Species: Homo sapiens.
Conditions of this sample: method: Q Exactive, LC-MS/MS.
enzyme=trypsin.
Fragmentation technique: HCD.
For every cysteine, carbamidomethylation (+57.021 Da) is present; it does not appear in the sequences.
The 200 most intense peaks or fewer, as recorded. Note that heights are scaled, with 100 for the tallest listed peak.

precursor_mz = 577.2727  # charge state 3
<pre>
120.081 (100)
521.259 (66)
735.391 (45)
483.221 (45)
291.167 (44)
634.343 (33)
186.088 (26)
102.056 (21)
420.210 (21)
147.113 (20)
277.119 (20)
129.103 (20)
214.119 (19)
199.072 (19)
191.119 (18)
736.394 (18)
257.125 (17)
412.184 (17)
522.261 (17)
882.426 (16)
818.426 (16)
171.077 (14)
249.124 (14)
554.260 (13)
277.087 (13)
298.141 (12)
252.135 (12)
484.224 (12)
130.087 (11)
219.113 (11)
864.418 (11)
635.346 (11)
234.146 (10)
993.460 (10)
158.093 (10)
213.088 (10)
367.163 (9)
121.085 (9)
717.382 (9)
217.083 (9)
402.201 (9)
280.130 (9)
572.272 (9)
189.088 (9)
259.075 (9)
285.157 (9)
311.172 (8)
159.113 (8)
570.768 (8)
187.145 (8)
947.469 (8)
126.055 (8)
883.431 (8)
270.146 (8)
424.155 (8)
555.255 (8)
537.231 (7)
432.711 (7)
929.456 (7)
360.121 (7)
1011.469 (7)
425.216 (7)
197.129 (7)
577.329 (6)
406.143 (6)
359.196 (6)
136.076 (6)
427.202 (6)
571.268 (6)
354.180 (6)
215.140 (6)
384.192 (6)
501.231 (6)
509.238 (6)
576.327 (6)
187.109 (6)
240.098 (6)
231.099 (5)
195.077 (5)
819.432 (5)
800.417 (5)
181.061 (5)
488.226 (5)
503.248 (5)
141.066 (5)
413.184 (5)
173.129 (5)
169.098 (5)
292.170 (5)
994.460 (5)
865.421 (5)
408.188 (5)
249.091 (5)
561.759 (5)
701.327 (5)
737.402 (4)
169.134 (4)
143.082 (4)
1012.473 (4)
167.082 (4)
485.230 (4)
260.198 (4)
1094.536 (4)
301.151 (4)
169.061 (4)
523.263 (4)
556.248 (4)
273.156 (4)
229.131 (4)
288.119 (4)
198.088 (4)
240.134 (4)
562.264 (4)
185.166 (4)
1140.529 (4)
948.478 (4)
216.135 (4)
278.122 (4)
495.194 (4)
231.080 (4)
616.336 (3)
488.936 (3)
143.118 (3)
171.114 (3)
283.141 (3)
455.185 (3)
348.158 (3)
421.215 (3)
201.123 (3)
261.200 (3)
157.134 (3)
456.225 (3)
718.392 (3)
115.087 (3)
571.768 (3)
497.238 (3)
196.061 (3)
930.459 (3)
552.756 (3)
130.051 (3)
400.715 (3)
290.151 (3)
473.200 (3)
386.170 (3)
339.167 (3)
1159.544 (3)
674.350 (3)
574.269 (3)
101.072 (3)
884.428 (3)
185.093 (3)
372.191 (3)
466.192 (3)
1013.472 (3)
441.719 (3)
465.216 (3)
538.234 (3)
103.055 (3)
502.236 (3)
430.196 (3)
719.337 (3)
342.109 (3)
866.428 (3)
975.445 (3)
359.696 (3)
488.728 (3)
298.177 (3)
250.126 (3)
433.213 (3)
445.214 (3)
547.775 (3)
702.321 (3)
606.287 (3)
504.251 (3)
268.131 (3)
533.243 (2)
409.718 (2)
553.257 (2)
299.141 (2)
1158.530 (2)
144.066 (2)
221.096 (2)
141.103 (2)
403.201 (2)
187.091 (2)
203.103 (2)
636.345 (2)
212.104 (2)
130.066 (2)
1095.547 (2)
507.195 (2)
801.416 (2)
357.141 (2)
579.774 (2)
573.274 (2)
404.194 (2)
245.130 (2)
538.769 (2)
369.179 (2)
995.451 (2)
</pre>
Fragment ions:
y(1) 147.113
y(2) 234.146
y(3) 291.167
y(4) 420.210
y(5) 521.259
y(6) 634.343
y(7) 735.391
y(8) 882.426
y(8)²⁺ 441.719
y(9) 1011.469
y(10) 1158.530
y(10)²⁺ 579.774
b(2) 217.083
b(4) 430.196
b(5) 501.231
b(6) 572.272
b(7) 719.337
y(1)-H2O 129.103
y(1)-NH3 130.087
y(2)-H2O 216.135
y(3)-H2O 273.156
y(4)-H2O 402.201
y(5)-H2O 503.248
y(6)-H2O 616.336
y(7)-H2O 717.382
y(7)-H2O²⁺ 359.196
y(8)-CH4SO 818.426
y(8)-H2O 864.418
y(8)-CH4SO²⁺ 409.718
y(8)-H2O²⁺ 432.711
y(9)-CH4SO 947.469
y(9)-H2O 993.460
y(9)-H2O²⁺ 497.238
y(10)-CH4SO 1094.536
y(10)-H2O 1140.529
y(10)-CH4SO²⁺ 547.775
y(10)-H2O²⁺ 570.768
y(11)-H2O²⁺ 606.287
b(2)-H2O 199.072
b(3)-H2O 298.141
b(4)-H2O 412.184
b(5)-H2O 483.221
b(6)-H2O 554.260
b(7)-H2O 701.327
a(1) 102.056
a(2) 189.088
internal AA-CO 115.087
internal AA 143.082
internal NA-CO 158.093
internal SV-CO 159.113
internal SV-H2O 169.098
internal NA 186.088
internal SV 187.109
internal TL-CO 187.145
internal AF-CO 191.119
internal TL-H2O 197.129
internal TE-CO 203.103
internal TE-H2O 213.088
internal VN 214.119
internal TL 215.140
internal AF 219.113
internal M[+15.9949]T-CO 221.096
internal M[+15.9949]T-H2O 231.080
internal TE 231.099
internal M[+15.9949]T 249.091
internal FE-CO 249.124
internal NAA 257.125
internal EM[+15.9949]-H2O 259.075
internal EM[+15.9949] 277.087
internal FE 277.119
internal SVN-H2O 283.141
internal VNA 285.157
internal TEG 288.119
internal AAF 290.151
internal SVN 301.151
internal AFE 348.158
internal SVNA 372.191
internal NAAF 404.194
internal FEM[+15.9949]-H2O 406.143
internal FEM[+15.9949] 424.155
internal AFEM[+15.9949] 495.194
Imm-F 120.081
Imm-F 13C 121.085
internal NA 13C 187.091
internal FE-CO 13C 250.126
internal FE 13C 278.122
y(3) 13C 292.170
y(7)-H2O²⁺ 13C 359.696
y(4)-H2O 13C 403.201
b(4)-H2O 13C 413.184
y(4) 13C 421.215
y(8)-H2O²⁺ 13C 433.213
b(5)-H2O 13C 484.224
b(5)-H2O 13C2 485.230
b(5) 13C 502.236
y(5)-H2O 13C 504.251
y(5) 13C 522.261
y(5) 13C2 523.263
y(10)-H2O²⁺ 13C 571.268
y(10)-H2O²⁺ 13C2 571.768
b(6) 13C 573.274
y(6) 13C 635.346
y(6) 13C2 636.345
y(7)-H2O 13C 718.392
y(7) 13C 736.394
y(7) 13C2 737.402
y(8)-CH4SO 13C 819.432
y(8)-H2O 13C 865.421
y(8)-H2O 13C2 866.428
y(8) 13C 883.431
y(8) 13C2 884.428
y(9)-CH4SO 13C 948.478
y(9)-H2O 13C 994.460
y(9) 13C 1012.473
y(9) 13C2 1013.472
y(10)-CH4SO 13C 1095.547
Proposed peptides:
#1 ESVNAAFEM[+15.9949]TLTEGSK: 99%
Modifications: oxidation on M9
Chemical formula: C72H116N18O29S
Calculated monoisotopic mass: 1728.7876 Da
Mass error: +5.0 ppm
Intensity explained: 76%
Species: Homo sapiens
Precursor neutral mass: 1728.796 Da